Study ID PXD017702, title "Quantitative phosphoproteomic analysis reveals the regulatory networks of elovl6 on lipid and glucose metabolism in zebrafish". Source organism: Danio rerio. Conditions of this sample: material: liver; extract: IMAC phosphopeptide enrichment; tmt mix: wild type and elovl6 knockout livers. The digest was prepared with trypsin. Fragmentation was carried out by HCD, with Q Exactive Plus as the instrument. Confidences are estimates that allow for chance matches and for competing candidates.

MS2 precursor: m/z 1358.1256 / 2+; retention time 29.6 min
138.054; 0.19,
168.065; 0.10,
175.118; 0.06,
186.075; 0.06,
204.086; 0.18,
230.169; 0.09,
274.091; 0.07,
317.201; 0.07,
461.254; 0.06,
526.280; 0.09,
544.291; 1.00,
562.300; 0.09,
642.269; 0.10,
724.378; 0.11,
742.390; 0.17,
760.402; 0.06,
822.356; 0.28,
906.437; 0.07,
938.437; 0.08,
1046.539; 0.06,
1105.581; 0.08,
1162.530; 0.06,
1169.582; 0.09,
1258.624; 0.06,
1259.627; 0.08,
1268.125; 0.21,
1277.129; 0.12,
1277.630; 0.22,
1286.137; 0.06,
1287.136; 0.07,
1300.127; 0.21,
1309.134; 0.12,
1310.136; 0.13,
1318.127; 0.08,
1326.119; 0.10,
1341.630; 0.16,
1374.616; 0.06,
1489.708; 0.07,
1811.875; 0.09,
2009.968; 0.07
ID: [TMT6plex]-SGST[Phospho]PTPPQPN[Deamidated]GDSSTSAVIM[Oxidation]TTR
Posterior probability: 90%
PTMs: a TMT 6/10/11-plex tag on the N-terminus, phosphorylation on T4, deamidation on N11 and oxidation on M21 | Chemical formula: C105[13C]4H181N29[15N]O46PS | Protein match: Eukaryotic translation initiation factor 4 gamma 1-like isoform X1 (eif4g1b, A0AC58HE06) | Protein positions: 240-263 | Taxon: Danio rerio | Neutral mass: 2714.237 Da
Assignments: 175.118: y1; 230.169: whole tag; 317.201: b1; 461.254: b3; 544.291: b4-H3PO4; 642.269: b4; 742.390: b6-H3PO4; 822.356: b6-H2O; 906.437: y18-CH4SO^2; 938.437: y18^2; 1105.581: y11-CH4SO; 1162.530: b9; 1169.582: y11; 1277.630: y13-CH4SO; 1309.134: precursor-H3PO4^2; 1326.119: precursor-CH4SO^2; 1341.630: y13; 1374.616: b11; 1489.708: y15-CH4SO; 1811.875: y18-CH4SO; 2009.968: y20-CH4SO